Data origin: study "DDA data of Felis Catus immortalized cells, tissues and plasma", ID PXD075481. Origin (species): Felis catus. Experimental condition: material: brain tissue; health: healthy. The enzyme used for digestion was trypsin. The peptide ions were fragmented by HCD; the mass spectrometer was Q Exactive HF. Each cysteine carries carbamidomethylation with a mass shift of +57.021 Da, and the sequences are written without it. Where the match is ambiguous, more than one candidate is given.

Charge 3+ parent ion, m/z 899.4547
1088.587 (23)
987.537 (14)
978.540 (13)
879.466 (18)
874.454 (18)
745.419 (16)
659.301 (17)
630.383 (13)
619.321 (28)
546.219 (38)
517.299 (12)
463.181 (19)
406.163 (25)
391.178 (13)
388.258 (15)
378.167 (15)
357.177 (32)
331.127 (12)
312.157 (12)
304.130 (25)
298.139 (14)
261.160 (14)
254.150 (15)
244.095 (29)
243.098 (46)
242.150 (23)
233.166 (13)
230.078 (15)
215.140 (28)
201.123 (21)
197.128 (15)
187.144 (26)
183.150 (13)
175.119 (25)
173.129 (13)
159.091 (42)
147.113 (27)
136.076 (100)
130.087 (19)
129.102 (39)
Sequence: VADQAELEEIAFDSSLVFIPAEFR 60%
Measured neutral mass: 2695.342 Da
Peak annotations:
ion	m/z
y1	175.119
y5	619.321
y7	879.466
y8	978.540